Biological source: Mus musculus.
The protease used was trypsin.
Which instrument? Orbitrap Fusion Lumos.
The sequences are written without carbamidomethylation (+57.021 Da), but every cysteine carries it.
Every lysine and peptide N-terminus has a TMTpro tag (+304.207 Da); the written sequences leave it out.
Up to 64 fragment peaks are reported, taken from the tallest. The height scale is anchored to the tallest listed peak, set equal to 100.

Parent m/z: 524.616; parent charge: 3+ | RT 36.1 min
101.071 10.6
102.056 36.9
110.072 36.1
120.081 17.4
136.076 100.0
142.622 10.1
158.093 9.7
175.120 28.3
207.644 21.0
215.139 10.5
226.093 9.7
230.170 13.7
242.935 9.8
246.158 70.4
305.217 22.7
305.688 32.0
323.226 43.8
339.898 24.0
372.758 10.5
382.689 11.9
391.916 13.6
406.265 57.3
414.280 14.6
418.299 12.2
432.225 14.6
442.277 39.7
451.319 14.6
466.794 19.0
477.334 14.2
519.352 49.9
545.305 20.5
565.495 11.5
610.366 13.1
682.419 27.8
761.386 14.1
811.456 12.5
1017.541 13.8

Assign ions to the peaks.
102.056 = imm. E; 136.076 = imm. Y; 158.093 = y1-NH3; 175.120 = y1; 246.158 = y2; 305.217 = intact tag; 406.265 = b1; 432.225 = y4; 519.352 = b2; 545.305 = y5; 682.419 = b3; 761.386 = y7; 811.456 = b4

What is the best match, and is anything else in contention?
TLYESELADAR
Chance of being right: 99%

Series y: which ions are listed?
y1, y2, y4, y5 and y7.

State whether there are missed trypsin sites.
There are none.